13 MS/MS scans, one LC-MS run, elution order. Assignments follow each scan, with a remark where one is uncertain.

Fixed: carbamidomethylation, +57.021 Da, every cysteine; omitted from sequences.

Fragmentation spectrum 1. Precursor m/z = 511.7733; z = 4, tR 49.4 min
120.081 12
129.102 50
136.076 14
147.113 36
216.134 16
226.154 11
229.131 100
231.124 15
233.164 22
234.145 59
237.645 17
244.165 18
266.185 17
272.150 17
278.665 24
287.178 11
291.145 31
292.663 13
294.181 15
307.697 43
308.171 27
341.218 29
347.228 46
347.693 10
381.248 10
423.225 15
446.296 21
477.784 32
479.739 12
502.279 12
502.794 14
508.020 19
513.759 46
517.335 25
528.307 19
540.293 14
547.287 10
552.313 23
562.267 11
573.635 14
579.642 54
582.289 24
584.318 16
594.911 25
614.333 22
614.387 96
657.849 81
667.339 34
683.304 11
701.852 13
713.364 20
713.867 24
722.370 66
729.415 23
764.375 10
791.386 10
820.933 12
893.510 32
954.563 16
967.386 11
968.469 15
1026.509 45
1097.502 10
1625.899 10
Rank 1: [Acetyl]-KHPPVESGDTPKDPAVISK
Conf.: tentative, 60%
Alternative assignments: K[Acetyl]HPPVESGDTPKDPAVISK (speculative, 30%)
Fragment matches, taking the likeliest candidate:
120.081 12 unknown
129.102 50 y1-H2O
136.076 14 unknown
147.113 36 y1
216.134 16 y2-H2O
226.154 11 internal-PK
229.131 100 unknown
231.124 15 unknown
233.164 22 unknown
234.145 59 y2
237.645 17 unknown
244.165 18 unknown
266.185 17 unknown
272.150 17 unknown
278.665 24 unknown
287.178 11 unknown
291.145 31 b2-NH3
292.663 13 b5-NH3 2+
294.181 15 internal-PPV
307.697 43 y6 2+
308.171 27 b2
341.218 29 unknown
347.228 46 y3
347.693 10 unknown
381.248 10 internal-PAVI
423.225 15 internal-PPVE
446.296 21 y4
477.784 32 y9 2+
479.739 12 unknown
502.279 12 b4
502.794 14 unknown
508.020 19 unknown
513.759 46 unknown
517.335 25 y5
528.307 19 y10 2+
540.293 14 unknown
547.287 10 y16 3+
552.313 23 unknown
562.267 11 unknown
573.635 14 unknown
579.642 54 y17 3+
582.289 24 unknown
584.318 16 b5-NH3
594.911 25 unknown
614.333 22 y12 2+
614.387 96 y6
657.849 81 y13 2+
667.339 34 unknown
683.304 11 unknown
701.852 13 unknown
713.364 20 b6-NH3
713.867 24 unknown
722.370 66 y14 2+
729.415 23 y7
764.375 10 b14 2+
791.386 10 b15-NH3 2+
820.933 12 unknown
893.510 32 unknown
954.563 16 y9
967.386 11 unknown
968.469 15 unknown
1026.509 45 unknown
1097.502 10 unknown
1625.899 10 unknown

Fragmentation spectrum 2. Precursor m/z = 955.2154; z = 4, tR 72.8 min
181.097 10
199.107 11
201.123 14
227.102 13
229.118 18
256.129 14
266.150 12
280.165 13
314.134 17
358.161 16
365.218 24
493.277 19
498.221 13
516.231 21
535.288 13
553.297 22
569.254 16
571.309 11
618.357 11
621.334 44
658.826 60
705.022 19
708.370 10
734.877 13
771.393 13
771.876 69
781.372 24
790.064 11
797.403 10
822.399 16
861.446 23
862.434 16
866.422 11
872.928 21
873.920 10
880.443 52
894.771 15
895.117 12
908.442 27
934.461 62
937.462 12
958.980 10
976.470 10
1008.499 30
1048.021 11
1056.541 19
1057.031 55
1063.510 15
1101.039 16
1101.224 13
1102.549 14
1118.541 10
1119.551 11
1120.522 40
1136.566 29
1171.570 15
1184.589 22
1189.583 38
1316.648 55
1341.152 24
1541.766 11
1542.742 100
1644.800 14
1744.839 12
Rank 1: no reliable match

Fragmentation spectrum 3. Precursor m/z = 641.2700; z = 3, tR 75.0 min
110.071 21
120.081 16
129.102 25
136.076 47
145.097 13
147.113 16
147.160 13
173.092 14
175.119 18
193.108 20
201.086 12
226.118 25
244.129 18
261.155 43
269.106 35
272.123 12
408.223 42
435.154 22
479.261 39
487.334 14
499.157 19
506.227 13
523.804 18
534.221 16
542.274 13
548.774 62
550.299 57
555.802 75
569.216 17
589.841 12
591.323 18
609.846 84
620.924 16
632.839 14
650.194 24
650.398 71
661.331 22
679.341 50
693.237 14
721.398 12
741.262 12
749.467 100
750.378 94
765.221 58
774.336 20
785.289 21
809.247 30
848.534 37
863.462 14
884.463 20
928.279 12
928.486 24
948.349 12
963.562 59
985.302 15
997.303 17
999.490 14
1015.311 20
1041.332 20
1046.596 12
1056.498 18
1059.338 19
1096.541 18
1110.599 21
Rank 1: no confident match

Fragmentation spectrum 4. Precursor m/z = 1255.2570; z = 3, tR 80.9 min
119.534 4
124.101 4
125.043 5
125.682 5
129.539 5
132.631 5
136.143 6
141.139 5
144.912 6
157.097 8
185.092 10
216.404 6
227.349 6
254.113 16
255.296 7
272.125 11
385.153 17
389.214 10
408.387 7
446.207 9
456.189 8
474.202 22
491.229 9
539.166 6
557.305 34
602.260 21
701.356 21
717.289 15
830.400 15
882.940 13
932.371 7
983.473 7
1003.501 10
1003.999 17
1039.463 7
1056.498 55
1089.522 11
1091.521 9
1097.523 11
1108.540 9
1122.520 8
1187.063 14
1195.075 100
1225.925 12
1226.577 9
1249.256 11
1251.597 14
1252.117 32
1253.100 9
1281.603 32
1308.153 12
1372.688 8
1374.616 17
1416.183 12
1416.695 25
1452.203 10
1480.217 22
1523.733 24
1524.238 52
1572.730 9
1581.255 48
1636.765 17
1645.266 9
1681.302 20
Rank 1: unknown

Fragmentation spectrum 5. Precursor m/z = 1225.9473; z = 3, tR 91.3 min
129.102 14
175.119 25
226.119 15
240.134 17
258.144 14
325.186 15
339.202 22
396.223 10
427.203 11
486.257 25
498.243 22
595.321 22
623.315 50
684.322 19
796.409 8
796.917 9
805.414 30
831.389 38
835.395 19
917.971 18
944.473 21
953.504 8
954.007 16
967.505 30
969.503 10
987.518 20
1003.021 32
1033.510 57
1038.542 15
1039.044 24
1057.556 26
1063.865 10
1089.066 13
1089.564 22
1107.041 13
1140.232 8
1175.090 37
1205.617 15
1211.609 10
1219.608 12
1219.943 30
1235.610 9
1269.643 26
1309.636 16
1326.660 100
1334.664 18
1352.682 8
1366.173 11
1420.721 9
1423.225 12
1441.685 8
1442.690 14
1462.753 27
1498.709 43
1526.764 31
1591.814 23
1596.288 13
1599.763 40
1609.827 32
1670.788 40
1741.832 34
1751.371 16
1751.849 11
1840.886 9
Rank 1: no peptide assigned

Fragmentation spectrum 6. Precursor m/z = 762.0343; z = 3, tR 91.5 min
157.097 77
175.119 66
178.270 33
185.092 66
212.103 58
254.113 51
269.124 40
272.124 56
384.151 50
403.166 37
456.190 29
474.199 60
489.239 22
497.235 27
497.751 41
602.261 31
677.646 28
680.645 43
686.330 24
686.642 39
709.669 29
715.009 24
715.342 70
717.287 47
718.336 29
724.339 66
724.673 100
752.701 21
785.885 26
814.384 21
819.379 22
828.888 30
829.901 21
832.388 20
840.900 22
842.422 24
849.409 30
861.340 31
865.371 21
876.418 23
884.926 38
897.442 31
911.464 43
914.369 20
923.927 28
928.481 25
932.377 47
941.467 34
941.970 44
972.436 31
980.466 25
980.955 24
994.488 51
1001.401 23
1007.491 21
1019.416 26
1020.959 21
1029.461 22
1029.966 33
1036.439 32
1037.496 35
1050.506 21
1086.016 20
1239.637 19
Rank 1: SPSMAQDSGASE[Dehydrated]LLPNGDLEKR
Conf.: tentative, 40%
Alternative assignments: SPSMAQDSGAS[Dehydrated]ELLPNGDLEKR (speculative, 20%); SPSMAQDS[Dehydrated]GASELLPNGDLEKR (speculative, 10%); PSSMAQDSGASE[Dehydrated]LLPNGDLEKR (speculative, 5%)
Fragment matches, taking the likeliest candidate:
157.097 77 a2
175.119 66 y1
178.270 33 unknown
185.092 66 b2
212.103 58 unknown
254.113 51 b3-H2O
269.124 40 internal-PNG
272.124 56 b3
384.151 50 internal-PNGD
403.166 37 b4
456.190 29 b5-H2O
474.199 60 b5
489.239 22 unknown
497.235 27 internal-PNGDL
497.751 41 unknown
602.261 31 b6
677.646 28 unknown
680.645 43 unknown
686.330 24 unknown
686.642 39 unknown
709.669 29 unknown
715.009 24 unknown
715.342 70 unknown
717.287 47 b7
718.336 29 unknown
724.339 66 unknown
724.673 100 unknown
752.701 21 unknown
785.885 26 unknown
814.384 21 unknown
819.379 22 unknown
828.888 30 unknown
829.901 21 unknown
832.388 20 unknown
840.900 22 unknown
842.422 24 unknown
849.409 30 unknown
861.340 31 b9
865.371 21 unknown
876.418 23 unknown
884.926 38 unknown
897.442 31 y17-NH3 2+
911.464 43 y8-NH3
914.369 20 b10-H2O
923.927 28 unknown
928.481 25 y8
932.377 47 b10
941.467 34 y18 2+
941.970 44 y18 2+ isotope
972.436 31 unknown
980.466 25 unknown
980.955 24 unknown
994.488 51 unknown
1001.401 23 b11-H2O
1007.491 21 unknown
1019.416 26 b11
1020.959 21 unknown
1029.461 22 unknown
1029.966 33 unknown
1036.439 32 unknown
1037.496 35 unknown
1050.506 21 y20 2+
1086.016 20 unknown
1239.637 19 unknown

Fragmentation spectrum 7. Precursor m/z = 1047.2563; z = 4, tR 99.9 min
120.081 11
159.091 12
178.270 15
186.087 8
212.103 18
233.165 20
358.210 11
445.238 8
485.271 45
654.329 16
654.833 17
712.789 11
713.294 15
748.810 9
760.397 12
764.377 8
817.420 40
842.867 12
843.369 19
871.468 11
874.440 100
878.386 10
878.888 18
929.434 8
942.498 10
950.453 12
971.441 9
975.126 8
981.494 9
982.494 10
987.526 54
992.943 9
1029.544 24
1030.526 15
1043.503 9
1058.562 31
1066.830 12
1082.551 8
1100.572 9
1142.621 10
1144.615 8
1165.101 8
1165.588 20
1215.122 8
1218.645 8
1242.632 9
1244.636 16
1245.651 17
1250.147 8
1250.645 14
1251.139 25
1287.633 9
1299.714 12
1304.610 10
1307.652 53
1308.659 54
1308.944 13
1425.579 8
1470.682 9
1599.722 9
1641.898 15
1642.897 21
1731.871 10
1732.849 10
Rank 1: LFPVCHDSDESDTAKAVEVQNKPMIEWALGGFQPSGPK selected as M+1
Conf.: speculative, 35%
Alternative assignments: LFPVCHDSDESDTAKAVEVQN[Deamidated]KPMIEWALGGFQPSGPK (speculative, 20%)
Fragment matches, taking the likeliest candidate:
120.081 11 Imm-F
159.091 12 Imm-W
178.270 15 unknown
186.087 8 unknown
212.103 18 unknown
233.165 20 a2
358.210 11 b3
445.238 8 unknown
485.271 45 y5
654.329 16 unknown
654.833 17 unknown
712.789 11 unknown
713.294 15 unknown
748.810 9 unknown
760.397 12 y7
764.377 8 unknown
817.420 40 y8
842.867 12 b15-H2O 2+
843.369 19 b15-NH3 2+
871.468 11 unknown
874.440 100 y9
878.386 10 b16-H2O 2+
878.888 18 b16-NH3 2+
929.434 8 unknown
942.498 10 unknown
950.453 12 unknown
971.441 9 unknown
975.126 8 unknown
981.494 9 unknown
982.494 10 unknown
987.526 54 y10
992.943 9 b18-NH3 2+
1029.544 24 unknown
1030.526 15 unknown
1043.503 9 unknown
1058.562 31 y11
1066.830 12 b28 3+
1082.551 8 unknown
1100.572 9 unknown
1142.621 10 unknown
1144.615 8 unknown
1165.101 8 unknown
1165.588 20 unknown
1215.122 8 unknown
1218.645 8 unknown
1242.632 9 unknown
1244.636 16 y12
1245.651 17 unknown
1250.147 8 unknown
1250.645 14 unknown
1251.139 25 unknown
1287.633 9 unknown
1299.714 12 unknown
1304.610 10 unknown
1307.652 53 unknown
1308.659 54 unknown
1308.944 13 y36 3+
1425.579 8 unknown
1470.682 9 unknown
1599.722 9 unknown
1641.898 15 unknown
1642.897 21 unknown
1731.871 10 unknown
1732.849 10 unknown

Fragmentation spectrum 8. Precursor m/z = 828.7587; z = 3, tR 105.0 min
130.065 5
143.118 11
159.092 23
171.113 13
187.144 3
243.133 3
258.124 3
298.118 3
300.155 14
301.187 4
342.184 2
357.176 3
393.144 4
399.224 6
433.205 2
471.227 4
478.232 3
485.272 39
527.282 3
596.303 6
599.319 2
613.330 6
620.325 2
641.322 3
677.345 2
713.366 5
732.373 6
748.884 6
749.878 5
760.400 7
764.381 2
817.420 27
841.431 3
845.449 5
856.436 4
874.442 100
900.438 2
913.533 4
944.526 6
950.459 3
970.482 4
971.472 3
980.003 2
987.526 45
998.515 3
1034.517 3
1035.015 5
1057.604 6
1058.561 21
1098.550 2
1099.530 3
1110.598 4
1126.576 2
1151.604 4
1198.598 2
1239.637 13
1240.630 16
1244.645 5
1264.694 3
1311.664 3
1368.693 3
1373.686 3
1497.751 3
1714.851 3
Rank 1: AVEVQNKPMIEWALGGFQPSGPK selected as M+1
Conf.: good, 90%
Alternative assignments: none in contention
Chemical formula: C113H175N29O32S
Fragment matches:
130.065 5 unknown
143.118 11 a2
159.092 23 Imm-W
171.113 13 b2
187.144 3 unknown
243.133 3 internal-IE
258.124 3 internal-WA
298.118 3 unknown
300.155 14 b3
301.187 4 y3
342.184 2 internal-PMI
357.176 3 internal-EVQ
393.144 4 unknown
399.224 6 b4
433.205 2 unknown
471.227 4 internal-PMIE
478.232 3 unknown
485.272 39 y5
527.282 3 b5
596.303 6 y6-NH3
599.319 2 unknown
613.330 6 y6
620.325 2 b11 2+
641.322 3 b6
677.345 2 unknown
713.366 5 b12 2+
732.373 6 unknown
748.884 6 b13 2+
749.878 5 unknown
760.400 7 y7
764.381 2 unknown
817.420 27 y8
841.431 3 unknown
845.449 5 unknown
856.436 4 y9-H2O
874.442 100 y9
900.438 2 unknown
913.533 4 unknown
944.526 6 unknown
950.459 3 unknown
970.482 4 unknown
971.472 3 unknown
980.003 2 unknown
987.526 45 y10
998.515 3 unknown
1034.517 3 y19-NH3 2+
1035.015 5 y19-NH3 2+ isotope
1057.604 6 unknown
1058.561 21 y11
1098.550 2 unknown
1099.530 3 unknown
1110.598 4 b10
1126.576 2 unknown
1151.604 4 unknown
1198.598 2 unknown
1239.637 13 b11
1240.630 16 b11 isotope
1244.645 5 y12
1264.694 3 unknown
1311.664 3 unknown
1368.693 3 unknown
1373.686 3 y13
1497.751 3 unknown
1714.851 3 y16

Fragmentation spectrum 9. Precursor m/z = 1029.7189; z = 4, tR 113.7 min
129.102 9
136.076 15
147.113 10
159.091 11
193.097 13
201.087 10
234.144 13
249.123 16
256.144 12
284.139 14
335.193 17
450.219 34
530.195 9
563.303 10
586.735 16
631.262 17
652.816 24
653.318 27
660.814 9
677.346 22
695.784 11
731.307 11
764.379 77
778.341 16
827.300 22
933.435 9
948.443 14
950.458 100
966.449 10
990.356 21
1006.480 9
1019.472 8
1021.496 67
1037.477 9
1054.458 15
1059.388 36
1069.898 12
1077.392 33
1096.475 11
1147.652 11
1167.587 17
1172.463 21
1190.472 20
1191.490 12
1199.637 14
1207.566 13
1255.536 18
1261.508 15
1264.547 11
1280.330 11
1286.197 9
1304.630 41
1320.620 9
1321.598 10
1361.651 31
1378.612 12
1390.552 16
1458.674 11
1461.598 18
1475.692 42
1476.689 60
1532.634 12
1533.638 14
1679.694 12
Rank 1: unassigned

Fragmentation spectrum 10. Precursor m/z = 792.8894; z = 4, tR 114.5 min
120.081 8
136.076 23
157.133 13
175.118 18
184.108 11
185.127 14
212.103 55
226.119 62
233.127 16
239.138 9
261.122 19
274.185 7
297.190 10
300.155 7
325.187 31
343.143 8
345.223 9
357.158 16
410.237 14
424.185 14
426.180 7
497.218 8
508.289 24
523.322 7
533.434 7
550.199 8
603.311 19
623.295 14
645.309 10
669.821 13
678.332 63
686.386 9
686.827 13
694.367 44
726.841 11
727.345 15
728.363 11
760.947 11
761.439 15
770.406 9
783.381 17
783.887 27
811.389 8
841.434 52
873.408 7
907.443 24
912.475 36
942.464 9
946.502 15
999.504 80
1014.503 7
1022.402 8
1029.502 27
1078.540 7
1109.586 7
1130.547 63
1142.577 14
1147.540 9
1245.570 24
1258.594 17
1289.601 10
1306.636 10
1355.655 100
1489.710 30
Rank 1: IAATMEN[Deamidated]AQKGEIMPNIPQMSAFWYAVR
Conf.: tentative, 60%
Alternative assignments: IAATMENAQ[Deamidated]KGEIMPNIPQMSAFWYAVR (speculative, 30%)
Fragment matches, taking the likeliest candidate:
120.081 8 Imm-F
136.076 23 Imm-Y
157.133 13 a2
175.118 18 y1
184.108 11 internal-PN-CO
185.127 14 b2
212.103 55 internal-PN
226.119 62 internal-PQ
233.127 16 unknown
239.138 9 unknown
261.122 19 unknown
274.185 7 y2
297.190 10 unknown
300.155 7 internal-GEI
325.187 31 internal-PNI
343.143 8 internal-MPN
345.223 9 y3
357.158 16 internal-PQM
410.237 14 unknown
424.185 14 unknown
426.180 7 unknown
497.218 8 internal-FWY
508.289 24 y4
523.322 7 unknown
533.434 7 unknown
550.199 8 unknown
603.311 19 unknown
623.295 14 b12 2+
645.309 10 unknown
669.821 13 y11-NH3 2+
678.332 63 y11 2+
686.386 9 unknown
686.827 13 unknown
694.367 44 y5
726.841 11 unknown
727.345 15 unknown
728.363 11 unknown
760.947 11 unknown
761.439 15 unknown
770.406 9 unknown
783.381 17 y13-NH3 2+
783.887 27 y13-NH3 2+ isotope
811.389 8 unknown
841.434 52 y6
873.408 7 unknown
907.443 24 b17 2+
912.475 36 y7
942.464 9 unknown
946.502 15 unknown
999.504 80 y8
1014.503 7 unknown
1022.402 8 unknown
1029.502 27 unknown
1078.540 7 unknown
1109.586 7 unknown
1130.547 63 y9
1142.577 14 unknown
1147.540 9 unknown
1245.570 24 b12
1258.594 17 y10
1289.601 10 unknown
1306.636 10 unknown
1355.655 100 y11
1489.710 30 b14

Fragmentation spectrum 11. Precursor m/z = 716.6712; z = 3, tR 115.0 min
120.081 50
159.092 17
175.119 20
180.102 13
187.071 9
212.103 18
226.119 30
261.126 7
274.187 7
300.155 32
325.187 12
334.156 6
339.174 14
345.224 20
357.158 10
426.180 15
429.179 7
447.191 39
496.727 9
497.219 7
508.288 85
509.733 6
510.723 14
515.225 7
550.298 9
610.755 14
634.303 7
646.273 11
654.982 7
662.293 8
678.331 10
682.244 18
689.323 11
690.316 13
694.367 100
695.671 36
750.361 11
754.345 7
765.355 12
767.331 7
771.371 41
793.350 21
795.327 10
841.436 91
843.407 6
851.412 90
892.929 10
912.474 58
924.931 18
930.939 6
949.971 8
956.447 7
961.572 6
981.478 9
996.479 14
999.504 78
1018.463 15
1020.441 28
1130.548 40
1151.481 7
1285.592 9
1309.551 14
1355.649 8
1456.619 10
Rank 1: no reliable match

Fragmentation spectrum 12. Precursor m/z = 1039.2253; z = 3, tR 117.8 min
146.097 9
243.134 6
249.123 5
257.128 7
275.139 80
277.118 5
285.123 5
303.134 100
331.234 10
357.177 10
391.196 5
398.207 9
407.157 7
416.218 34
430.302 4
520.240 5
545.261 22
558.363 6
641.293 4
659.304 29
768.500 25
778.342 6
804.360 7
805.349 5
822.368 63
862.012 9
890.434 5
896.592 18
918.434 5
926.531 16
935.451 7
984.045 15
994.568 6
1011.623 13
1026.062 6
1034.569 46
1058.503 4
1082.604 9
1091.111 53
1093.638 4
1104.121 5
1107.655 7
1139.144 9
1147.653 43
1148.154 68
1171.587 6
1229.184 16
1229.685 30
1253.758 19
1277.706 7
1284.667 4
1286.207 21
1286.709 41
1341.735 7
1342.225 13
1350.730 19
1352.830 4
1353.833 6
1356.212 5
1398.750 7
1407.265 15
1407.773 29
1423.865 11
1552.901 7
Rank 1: [Delta:H(2)C(2)]-EFLENYLLTDEGLEAVNKDKPLGAVALK
Conf.: good, 85%
Alternative assignments: none in contention
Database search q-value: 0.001
Fragment matches:
146.097 9 unknown
243.134 6 internal-LE
249.123 5 unknown
257.128 7 unknown
275.139 80 a2
277.118 5 unknown
285.123 5 b2-H2O
303.134 100 b2
331.234 10 y3
357.177 10 internal-LEN
391.196 5 internal-NYL
398.207 9 b3-H2O
407.157 7 internal-ENY
416.218 34 b3
430.302 4 y4
520.240 5 internal-LENY
545.261 22 b4
558.363 6 y6
641.293 4 b5-H2O
659.304 29 b5
768.500 25 y8
778.342 6 unknown
804.360 7 b6-H2O
805.349 5 b6-NH3
822.368 63 b6
862.012 9 y17 2+
890.434 5 unknown
896.592 18 y9
918.434 5 unknown
926.531 16 y18 2+
935.451 7 b7
984.045 15 y19 2+
994.568 6 unknown
1011.623 13 y10
1026.062 6 y20-NH3 2+
1034.569 46 y20 2+
1058.503 4 unknown
1082.604 9 y21-NH3 2+
1091.111 53 y21 2+
1093.638 4 unknown
1104.121 5 unknown
1107.655 7 unknown
1139.144 9 y22-NH3 2+
1147.653 43 y22 2+
1148.154 68 y22 2+ isotope
1171.587 6 unknown
1229.184 16 y23 2+
1229.685 30 y23 2+ isotope
1253.758 19 y12
1277.706 7 unknown
1284.667 4 unknown
1286.207 21 y24 2+
1286.709 41 y24 2+ isotope
1341.735 7 unknown
1342.225 13 y25-NH3 2+
1350.730 19 y25 2+
1352.830 4 y13
1353.833 6 y13 isotope
1356.212 5 unknown
1398.750 7 y26-NH3 2+
1407.265 15 y26 2+
1407.773 29 y26 2+ isotope
1423.865 11 y14
1552.901 7 y15

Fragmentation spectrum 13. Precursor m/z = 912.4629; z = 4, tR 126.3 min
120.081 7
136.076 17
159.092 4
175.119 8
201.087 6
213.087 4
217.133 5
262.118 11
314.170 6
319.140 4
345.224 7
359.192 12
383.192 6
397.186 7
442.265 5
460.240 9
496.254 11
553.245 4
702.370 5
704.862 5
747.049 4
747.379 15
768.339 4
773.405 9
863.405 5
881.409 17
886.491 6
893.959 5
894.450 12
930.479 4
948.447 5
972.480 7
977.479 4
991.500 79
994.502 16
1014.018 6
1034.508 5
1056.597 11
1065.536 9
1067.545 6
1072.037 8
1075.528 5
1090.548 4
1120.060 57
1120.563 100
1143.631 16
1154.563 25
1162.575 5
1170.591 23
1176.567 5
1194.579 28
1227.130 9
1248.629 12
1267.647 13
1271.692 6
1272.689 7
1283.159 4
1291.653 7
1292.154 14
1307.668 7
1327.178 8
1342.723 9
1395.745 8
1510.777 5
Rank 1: FGGYAQSGLLAEITPDK[Acetyl]AFQDKLYPFTWDAVR
Conf.: good, 85%
Alternative assignments: none in contention
Chemical formula: C171H248N40O49
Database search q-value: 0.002
Fragment matches:
120.081 7 Imm-F
136.076 17 Imm-Y
159.092 4 Imm-W
175.119 8 y1
201.087 6 internal-AE
213.087 4 internal-PD
217.133 5 unknown
262.118 11 b3
314.170 6 internal-LAE
319.140 4 unknown
345.224 7 y3
359.192 12 unknown
383.192 6 internal-PDK[Acetyl]
397.186 7 unknown
442.265 5 unknown
460.240 9 unknown
496.254 11 y8 2+
553.245 4 unknown
702.370 5 unknown
704.862 5 unknown
747.049 4 y18 3+
747.379 15 y6
768.339 4 b8
773.405 9 unknown
863.405 5 b9-H2O
881.409 17 b9
886.491 6 unknown
893.959 5 unknown
894.450 12 y7
930.479 4 unknown
948.447 5 unknown
972.480 7 unknown
977.479 4 b10-NH3
991.500 79 y8
994.502 16 b10
1014.018 6 y16 2+
1034.508 5 unknown
1056.597 11 unknown
1065.536 9 b11
1067.545 6 unknown
1072.037 8 unknown
1075.528 5 unknown
1090.548 4 unknown
1120.060 57 y18 2+
1120.563 100 y18 2+ isotope
1143.631 16 unknown
1154.563 25 y9
1162.575 5 unknown
1170.591 23 y19 2+
1176.567 5 b12-H2O
1194.579 28 b12
1227.130 9 y20 2+
1248.629 12 unknown
1267.647 13 y10
1271.692 6 unknown
1272.689 7 unknown
1283.159 4 unknown
1291.653 7 y21 2+
1292.154 14 y21 2+ isotope
1307.668 7 b13
1327.178 8 y22 2+
1342.723 9 unknown
1395.745 8 y11
1510.777 5 y12

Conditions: organism=Homo sapiens. Cross-linking mass spectrometry of recombinant DNMT3A1 (residues 1-427) bound to H3Kc36me2-modified nucleosomes, to map the interfaces between the methyltransferase and the nucleosome. All runs come from one cross-linked complex and are repeat injections or replicates, with no condition groups. Sample details: material: recombinant DNMT3A1 (1-427) in complex with H3Kc36me2 nucleosomes; treatment: EDC/sulfo-NHS cross-linking; extract: gel bands above DNMT3A1 1-427, tryptic digest. Cleavage enzyme: trypsin. The instrument was Orbitrap Fusion Lumos.